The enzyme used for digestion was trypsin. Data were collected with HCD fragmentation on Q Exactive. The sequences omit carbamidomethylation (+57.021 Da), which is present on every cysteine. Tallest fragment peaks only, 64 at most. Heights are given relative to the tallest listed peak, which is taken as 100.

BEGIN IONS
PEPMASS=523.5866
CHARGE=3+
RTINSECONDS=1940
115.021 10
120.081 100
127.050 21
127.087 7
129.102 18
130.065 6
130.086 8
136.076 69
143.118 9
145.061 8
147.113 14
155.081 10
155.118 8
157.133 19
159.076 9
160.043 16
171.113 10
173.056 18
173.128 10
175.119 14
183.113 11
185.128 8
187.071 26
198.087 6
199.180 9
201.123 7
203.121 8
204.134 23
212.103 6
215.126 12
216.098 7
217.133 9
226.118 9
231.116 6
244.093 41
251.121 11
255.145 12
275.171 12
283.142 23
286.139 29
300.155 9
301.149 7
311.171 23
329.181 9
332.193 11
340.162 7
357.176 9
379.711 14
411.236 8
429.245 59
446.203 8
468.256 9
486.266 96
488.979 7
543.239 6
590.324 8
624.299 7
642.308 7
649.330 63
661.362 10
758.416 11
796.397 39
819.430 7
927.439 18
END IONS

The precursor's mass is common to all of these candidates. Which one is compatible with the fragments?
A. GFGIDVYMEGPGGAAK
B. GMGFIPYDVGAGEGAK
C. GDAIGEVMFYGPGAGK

Option C, GDAIGEVMFYGPGAGK.

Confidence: 99%
Identified fragments: 120.081 (imm F) | 127.087 (internal-GP-CO) | 129.102 (y1-H2O) | 130.086 (y1-NH3) | 136.076 (imm Y) | 143.118 (internal-IG-CO) | 145.061 (a2) | 147.113 (y1) | 155.081 (internal-GP) | 157.133 (internal-AI-CO) | 159.076 (internal-DA-CO) | 171.113 (internal-IG) | 173.056 (b2) | 185.128 (internal-AI) | 187.071 (internal-DA) | 203.121 (internal-VM-CO) | 204.134 (y2) | 212.103 (internal-GPG) | 215.126 (y5^2) | 216.098 (a3) | 226.118 (internal-PGA) | 231.116 (internal-VM) | 244.093 (b3) | 275.171 (y3) | 283.142 (internal-GPGA) | 286.139 (internal-GEV) | 300.155 (internal-DAI) | 329.181 (a4) | 332.193 (y4) | 357.176 (b4) | 429.245 (y5) | 486.266 (y6) | 543.239 (b6) | 624.299 (b7-H2O) | 642.308 (b7) | 649.330 (y7) | 796.397 (y8) | 927.439 (y9)